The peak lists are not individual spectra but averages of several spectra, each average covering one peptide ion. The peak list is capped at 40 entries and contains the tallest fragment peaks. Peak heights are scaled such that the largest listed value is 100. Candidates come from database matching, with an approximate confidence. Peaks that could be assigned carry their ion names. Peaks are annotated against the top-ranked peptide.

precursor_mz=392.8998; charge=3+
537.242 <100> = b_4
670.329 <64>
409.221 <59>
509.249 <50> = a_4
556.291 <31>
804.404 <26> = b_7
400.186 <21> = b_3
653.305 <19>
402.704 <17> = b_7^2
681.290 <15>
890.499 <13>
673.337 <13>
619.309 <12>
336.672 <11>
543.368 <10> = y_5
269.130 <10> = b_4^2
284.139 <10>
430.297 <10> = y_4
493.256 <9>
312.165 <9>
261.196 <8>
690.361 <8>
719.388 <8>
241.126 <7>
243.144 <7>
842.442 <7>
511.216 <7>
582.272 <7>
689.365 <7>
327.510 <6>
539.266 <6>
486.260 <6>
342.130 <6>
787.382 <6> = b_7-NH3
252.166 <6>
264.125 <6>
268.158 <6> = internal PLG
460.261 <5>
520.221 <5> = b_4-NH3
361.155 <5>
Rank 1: RENHPLGILK - 99%
Molecular formula: C52H89N17O14
Monoisotopic mass: 1175.6775 Da
Matched intensity: 41%
Bonds covered: 5 of 9

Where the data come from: Biological source: Zea mays. Frag. method: CID.